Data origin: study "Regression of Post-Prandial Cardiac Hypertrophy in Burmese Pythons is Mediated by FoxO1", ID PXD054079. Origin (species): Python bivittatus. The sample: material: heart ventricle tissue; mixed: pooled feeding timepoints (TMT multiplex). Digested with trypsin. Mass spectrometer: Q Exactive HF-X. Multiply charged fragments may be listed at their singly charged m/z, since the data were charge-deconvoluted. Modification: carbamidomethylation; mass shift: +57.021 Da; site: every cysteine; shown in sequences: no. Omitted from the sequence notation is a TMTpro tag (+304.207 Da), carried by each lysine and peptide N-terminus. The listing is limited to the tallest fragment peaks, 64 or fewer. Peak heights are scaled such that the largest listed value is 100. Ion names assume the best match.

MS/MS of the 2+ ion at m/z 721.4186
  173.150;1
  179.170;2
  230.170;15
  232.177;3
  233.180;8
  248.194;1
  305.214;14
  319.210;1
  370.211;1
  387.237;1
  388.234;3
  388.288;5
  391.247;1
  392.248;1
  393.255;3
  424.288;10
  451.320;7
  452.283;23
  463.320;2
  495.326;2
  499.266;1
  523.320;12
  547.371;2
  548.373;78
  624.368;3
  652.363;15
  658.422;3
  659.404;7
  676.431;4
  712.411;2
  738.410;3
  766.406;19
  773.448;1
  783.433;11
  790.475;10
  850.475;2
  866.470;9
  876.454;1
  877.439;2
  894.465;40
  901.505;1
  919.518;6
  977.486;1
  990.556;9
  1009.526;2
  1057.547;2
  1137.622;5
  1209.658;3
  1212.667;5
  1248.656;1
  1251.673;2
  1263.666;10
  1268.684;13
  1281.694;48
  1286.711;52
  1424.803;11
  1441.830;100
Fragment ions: {"intact tag": 305.214, "a1": 424.288, "y1": 451.320, "b1": 452.283, "a2": 495.326, "b2": 523.320, "y2": 548.373, "a3": 624.368, "b3": 652.363, "y3-18": 658.422, "y3-17": 659.404, "y3": 676.431, "parent-18(2+)": 712.411, "a4": 738.410, "b4": 766.406, "y4-17": 773.448, "y4": 790.475, "a5": 866.470, "b5-18": 876.454, "b5-17": 877.439, "b5": 894.465, "y5-18": 901.505, "y5": 919.518, "y6": 990.556, "parent": 1441.830}
Leading candidate: FAENQPK (99%)
PTMs: only the fixed ones; Calculated mass: 1440.8222 Da; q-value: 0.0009; Protein match: Elongation factor 1-gamma isoform X1 (EEF1G, A0A9F2R988); Position in protein: 222-228; Measured neutral mass: 1440.823 Da; Order not shown by the fragments: none